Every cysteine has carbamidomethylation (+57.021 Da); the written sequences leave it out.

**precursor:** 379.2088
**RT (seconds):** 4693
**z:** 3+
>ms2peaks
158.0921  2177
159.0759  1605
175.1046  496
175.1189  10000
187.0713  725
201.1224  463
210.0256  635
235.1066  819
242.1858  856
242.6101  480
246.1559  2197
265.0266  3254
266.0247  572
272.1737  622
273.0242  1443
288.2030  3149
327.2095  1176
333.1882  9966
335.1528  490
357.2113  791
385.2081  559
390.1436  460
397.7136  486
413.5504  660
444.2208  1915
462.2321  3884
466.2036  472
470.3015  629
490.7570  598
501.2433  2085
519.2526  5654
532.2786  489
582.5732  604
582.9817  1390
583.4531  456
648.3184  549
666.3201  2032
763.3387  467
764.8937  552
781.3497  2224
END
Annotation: 175.12: y1, 333.19: y3, 519.25: y5, 462.23: y4, 781.35: y7, 246.16: y2, 158.09: y1-NH3, 501.24: y5-H2O, 666.32: y6, 444.22: y4-H2O, 159.08: int. SA, 242.19: b2, 357.21: int. KID, 187.07: int. GE, 470.30: b4, 763.34: y7-H2O
Rank 1: LKIDFGESAR [99%]
Calculated monoisotopic mass: 1134.6033 Da | Intensity explained: 69% | Backbone bonds with an ion: 8 of 9 | From protein: Guanine nucleotide-binding protein G(i) subunit alpha-3 (Gnai3, Q9DC51) | Position in protein: 91-100 | Order not shown by the fragments: L1-K2

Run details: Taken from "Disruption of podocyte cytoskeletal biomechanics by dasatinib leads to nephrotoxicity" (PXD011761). Sample species: Mus musculus. Sample details: strain: conditionally immortalized mouse podocyte line; material: differentiated podocytes (cultured cells); treatment: dasatinib; dose: 2 µM; time: 1 h treatment; extract: phosphotyrosine immunoprecipitation, in-gel trypsin digest. The digesting enzyme was trypsin. The data come from Q Exactive.